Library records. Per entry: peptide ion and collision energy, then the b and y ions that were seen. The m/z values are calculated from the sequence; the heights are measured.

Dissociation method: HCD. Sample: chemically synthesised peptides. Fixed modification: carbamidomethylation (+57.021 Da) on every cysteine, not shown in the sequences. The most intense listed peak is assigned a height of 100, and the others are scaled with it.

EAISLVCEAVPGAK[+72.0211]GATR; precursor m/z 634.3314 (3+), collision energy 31
(174.106 1) (y3++) / (175.119 23) (y1) / (201.087 9) (b2) / (276.167 2) (y2) / (347.204 1) (y3) / (401.203 3) (b4) /
(404.225 6) (y4) / (415.230 76) (y8++) / (500.283 15) (y10++) / (514.287 4) (b5) / (604.341 5) (y5) / (613.356 7) (b6) /
(644.819 18) (y12++) / (675.378 9) (y6) / (732.400 17) (y7) / (773.386 8) (b7) / (777.895 1) (b15++) / (829.453 100) (y8) /
(863.938 1) (b17++) / (999.558 3) (y10) / (1554.783 1) (b15)

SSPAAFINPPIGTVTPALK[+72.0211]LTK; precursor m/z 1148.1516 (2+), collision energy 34
(147.113 100) (y1) / (248.160 22) (y2) / (272.124 20) (b3) / (343.161 26) (b4) / (414.198 69) (b5) / (561.267 37) (b6) /
(561.361 30) (y4) / (754.458 24) (y14++) / (842.535 81) (y7) / (943.582 27) (y8) / (1200.720 25) (y11) / (1507.909 47) (y14)

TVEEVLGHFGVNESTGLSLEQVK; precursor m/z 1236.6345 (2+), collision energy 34
(147.113 50) (y1) / (201.123 100) (b2) / (246.181 48) (y2) / (330.166 68) (b3) / (374.240 39) (y3) / (459.209 97) (b4) /
(503.282 47) (y4) / (558.277 38) (b5) / (616.366 35) (y5) / (703.398 52) (y6) / (728.383 21) (b7) / (865.441 78) (b8) /
(873.504 22) (y8) / (974.552 27) (y9) / (1012.510 42) (b9) / (1061.584 29) (y10) / (1069.531 29) (b10) / (1168.600 50) (b11) /
(1190.626 17) (y11) / (1282.643 27) (b12) / (1304.669 34) (y12) / (1411.685 23) (b13) / (1460.759 54) (y14) / (1607.828 25) (y15) /
(1656.786 16) (b16) / (1744.886 23) (y16) / (1801.908 28) (y17)

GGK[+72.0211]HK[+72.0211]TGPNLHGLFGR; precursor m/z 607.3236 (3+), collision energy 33
(115.050 3) (b2) / (175.119 52) (y1) / (315.166 16) (b3) / (343.690 45) (y6++) / (379.209 20) (y3) / (452.225 11) (b4) /
(492.293 11) (y4) / (534.291 11) (y10++) / (549.314 100) (y5) / (584.815 19) (y11++) / (652.341 16) (b5) / (684.873 12) (y12++) /
(686.373 65) (y6) / (753.389 25) (b6) / (753.402 25) (y13++) / (810.410 15) (b7) / (1021.506 13) (b9) / (1134.590 14) (b10) /
(1168.622 14) (y11)